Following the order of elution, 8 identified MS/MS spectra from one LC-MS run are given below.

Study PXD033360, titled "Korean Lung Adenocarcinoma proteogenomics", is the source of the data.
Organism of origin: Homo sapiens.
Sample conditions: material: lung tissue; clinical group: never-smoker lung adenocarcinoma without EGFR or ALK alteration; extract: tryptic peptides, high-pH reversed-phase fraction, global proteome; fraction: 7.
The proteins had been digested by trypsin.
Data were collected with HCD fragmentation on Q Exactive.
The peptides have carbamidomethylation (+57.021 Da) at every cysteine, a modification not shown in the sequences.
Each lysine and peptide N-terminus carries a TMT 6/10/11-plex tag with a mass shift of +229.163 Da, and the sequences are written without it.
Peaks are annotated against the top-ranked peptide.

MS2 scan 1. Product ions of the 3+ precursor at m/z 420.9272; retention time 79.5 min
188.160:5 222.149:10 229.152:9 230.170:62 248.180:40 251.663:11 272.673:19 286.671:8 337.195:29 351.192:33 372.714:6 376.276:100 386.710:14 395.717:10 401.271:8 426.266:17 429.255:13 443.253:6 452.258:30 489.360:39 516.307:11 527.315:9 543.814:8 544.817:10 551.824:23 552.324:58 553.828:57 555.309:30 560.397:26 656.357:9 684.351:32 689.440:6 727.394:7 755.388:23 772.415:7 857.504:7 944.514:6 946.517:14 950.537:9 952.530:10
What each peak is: 222.149 is b2^2+, 230.170 is cleaved tag, 286.671 is b3^2+, 351.192 is b4^2+, 376.276 is y1, 386.710 is b5^2+, 426.266 is b2-NH3, 443.253 is b6^2+, 489.360 is y2, 555.309 is b3-NH3, 560.397 is y3, 684.351 is b4-NH3, 689.440 is y4, 755.388 is b5-NH3, 772.415 is b5
Proposed peptide: GREEAIK - almost certain, 99%

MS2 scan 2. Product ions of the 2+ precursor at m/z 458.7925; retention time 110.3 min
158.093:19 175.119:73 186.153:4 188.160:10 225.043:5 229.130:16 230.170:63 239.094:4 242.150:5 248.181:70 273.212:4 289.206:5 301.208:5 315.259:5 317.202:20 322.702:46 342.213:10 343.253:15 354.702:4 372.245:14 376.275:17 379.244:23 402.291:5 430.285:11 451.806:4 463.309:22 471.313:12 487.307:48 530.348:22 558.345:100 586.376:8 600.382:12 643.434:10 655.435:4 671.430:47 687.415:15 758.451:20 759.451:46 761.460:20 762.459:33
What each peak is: 158.093 is y1-NH3, 175.119 is y1, 229.130 is y2-NH3, 230.170 is cleaved tag, 242.150 is int(LGA), 289.206 is a1, 317.202 is b1, 342.213 is y3-NH3, 402.291 is a2, 430.285 is b2, 487.307 is b3, 530.348 is a4, 558.345 is b4, 600.382 is y6, 643.434 is a5, 671.430 is b5
Proposed peptide: SLGALAR - almost certain, 98%

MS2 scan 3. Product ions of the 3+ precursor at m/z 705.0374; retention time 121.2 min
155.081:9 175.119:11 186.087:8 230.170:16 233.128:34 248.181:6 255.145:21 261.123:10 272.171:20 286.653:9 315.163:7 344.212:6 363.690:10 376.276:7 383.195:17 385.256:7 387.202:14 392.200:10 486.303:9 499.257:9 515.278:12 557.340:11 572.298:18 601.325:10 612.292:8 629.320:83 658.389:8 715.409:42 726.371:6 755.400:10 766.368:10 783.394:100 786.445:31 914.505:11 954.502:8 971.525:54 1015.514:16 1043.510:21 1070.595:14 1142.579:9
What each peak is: 155.081 is int(GP), 175.119 is y1, 186.087 is int(GQ), 230.170 is cleaved tag, 233.128 is int(PY-CO), 255.145 is y2-NH3, 261.123 is int(PY), 272.171 is y2, 344.212 is b1, 385.256 is y3, 486.303 is y4, 515.278 is b3, 557.340 is y5, 572.298 is b4, 601.325 is a5, 612.292 is b5-NH3, 629.320 is b5, 658.389 is y6, 715.409 is y7, 726.371 is b6, 755.400 is a7, 766.368 is b7-NH3, 783.394 is b7, 786.445 is y8, 914.505 is y9, 954.502 is y10-NH3, 971.525 is y10, 1015.514 is a9, 1043.510 is b9, 1070.595 is y11, 1142.579 is b10
Proposed peptide: NGNGGPGPYVGQAGTATLPR - almost certain, 99%

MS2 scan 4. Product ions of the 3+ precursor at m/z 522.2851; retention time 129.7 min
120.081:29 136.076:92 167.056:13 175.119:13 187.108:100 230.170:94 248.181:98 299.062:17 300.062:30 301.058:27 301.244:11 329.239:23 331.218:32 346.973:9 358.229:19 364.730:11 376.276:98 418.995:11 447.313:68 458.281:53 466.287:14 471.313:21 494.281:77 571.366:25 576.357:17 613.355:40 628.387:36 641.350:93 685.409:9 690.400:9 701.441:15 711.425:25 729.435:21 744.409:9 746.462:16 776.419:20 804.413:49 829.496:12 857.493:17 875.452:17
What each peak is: 120.081 is immonium F, 136.076 is immonium Y, 230.170 is cleaved tag, 331.218 is b1, 376.276 is y1, 447.313 is y2, 466.287 is a2, 494.281 is b2, 576.357 is y3, 613.355 is a3, 641.350 is b3, 690.400 is y4, 744.409 is y5-NH3, 776.419 is a4, 804.413 is b4, 875.452 is b5
Proposed peptide: TYFYANEAK - almost certain, 99%

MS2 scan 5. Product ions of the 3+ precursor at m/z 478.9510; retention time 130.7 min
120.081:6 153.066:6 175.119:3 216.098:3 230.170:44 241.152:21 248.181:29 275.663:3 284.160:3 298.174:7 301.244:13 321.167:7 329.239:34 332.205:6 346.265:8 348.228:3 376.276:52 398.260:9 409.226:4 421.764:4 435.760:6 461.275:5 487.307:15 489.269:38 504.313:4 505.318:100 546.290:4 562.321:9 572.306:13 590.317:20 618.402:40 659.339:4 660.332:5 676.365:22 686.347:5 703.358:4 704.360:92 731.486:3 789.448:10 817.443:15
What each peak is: 216.098 is int(TN), 230.170 is cleaved tag, 301.244 is a1, 329.239 is b1, 376.276 is y1, 461.275 is a2, 487.307 is y2-H2O, 489.269 is b2, 505.318 is y2, 562.321 is a3, 572.306 is b3-H2O, 590.317 is b3, 618.402 is y3, 676.365 is a4, 686.347 is b4-H2O, 704.360 is b4, 731.486 is y4, 789.448 is a5, 817.443 is b5
Proposed peptide: VCTNIIEK - almost certain, 99%

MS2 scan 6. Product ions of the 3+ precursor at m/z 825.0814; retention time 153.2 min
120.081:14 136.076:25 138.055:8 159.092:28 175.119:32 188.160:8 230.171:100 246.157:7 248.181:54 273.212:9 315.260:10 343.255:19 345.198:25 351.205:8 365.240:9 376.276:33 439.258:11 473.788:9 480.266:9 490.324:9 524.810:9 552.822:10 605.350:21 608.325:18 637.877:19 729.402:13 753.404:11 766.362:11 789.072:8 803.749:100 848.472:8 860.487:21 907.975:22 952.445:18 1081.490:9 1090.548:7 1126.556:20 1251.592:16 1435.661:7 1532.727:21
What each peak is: 136.076 is immonium Y, 159.092 is immonium W, 175.119 is y1, 230.171 is cleaved tag, 246.157 is y2, 439.258 is b5^2+, 480.266 is b2, 608.325 is b3, 766.362 is y6, 803.749 is precursor-CH4SO^3+, 860.487 is b5-NH3, 952.445 is y7, 1081.490 is y8, 1532.727 is y13-CH4SO
Proposed peptide: SYQLRPGTM(+15.99)IEWGNYWAR - highly likely, 90%

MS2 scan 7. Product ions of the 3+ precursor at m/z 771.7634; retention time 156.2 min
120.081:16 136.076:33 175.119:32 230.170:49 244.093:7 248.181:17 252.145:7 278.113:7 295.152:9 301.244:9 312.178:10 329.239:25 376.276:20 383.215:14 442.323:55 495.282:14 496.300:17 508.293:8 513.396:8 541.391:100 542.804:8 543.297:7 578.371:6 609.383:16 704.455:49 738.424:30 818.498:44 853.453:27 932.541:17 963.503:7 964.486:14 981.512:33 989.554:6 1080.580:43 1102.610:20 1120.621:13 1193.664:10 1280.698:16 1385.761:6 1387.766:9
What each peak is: 136.076 is immonium Y, 175.119 is y1, 230.170 is cleaved tag, 244.093 is int(QD), 278.113 is int(YN), 295.152 is y2-NH3, 301.244 is a1, 312.178 is y2, 329.239 is b1, 383.215 is y3, 442.323 is b2, 496.300 is y4, 513.396 is a3, 541.391 is b3, 609.383 is y5, 704.455 is b4, 738.424 is y6, 818.498 is b5, 853.453 is y7, 932.541 is b6, 963.503 is y8-H2O, 964.486 is y8-NH3, 981.512 is y8, 1080.580 is y9, 1102.610 is b8-H2O, 1120.621 is b8, 1193.664 is y10, 1280.698 is y11
Proposed peptide: VLVYNNTSIVQDEILAHR - almost certain, 99%

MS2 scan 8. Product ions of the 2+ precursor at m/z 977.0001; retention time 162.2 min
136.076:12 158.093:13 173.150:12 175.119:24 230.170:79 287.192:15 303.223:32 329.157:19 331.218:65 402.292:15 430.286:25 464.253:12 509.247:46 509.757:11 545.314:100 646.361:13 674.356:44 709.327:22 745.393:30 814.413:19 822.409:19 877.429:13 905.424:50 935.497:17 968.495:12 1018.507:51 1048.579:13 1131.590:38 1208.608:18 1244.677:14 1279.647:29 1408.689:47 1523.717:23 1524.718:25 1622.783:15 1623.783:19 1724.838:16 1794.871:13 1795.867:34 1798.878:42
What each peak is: 136.076 is immonium Y, 158.093 is y1-NH3, 175.119 is y1, 230.170 is cleaved tag, 303.223 is a1, 329.157 is y3-NH3, 331.218 is b1, 402.292 is a2, 430.286 is b2, 509.247 is y4, 545.314 is b3, 646.361 is a4, 674.356 is b4, 709.327 is y6, 745.393 is b5, 822.409 is y7, 877.429 is a6, 905.424 is b6, 935.497 is y8, 968.495 is precursor-NH3^2+, 1018.507 is b7, 1048.579 is y9, 1131.590 is b8, 1208.608 is y10, 1244.677 is b9, 1279.647 is y11, 1408.689 is y12, 1523.717 is y13, 1524.718 is y13 isotope, 1622.783 is y14, 1623.783 is y14 isotope
Proposed peptide: TVDEACLLLAEYNGR - almost certain, 99%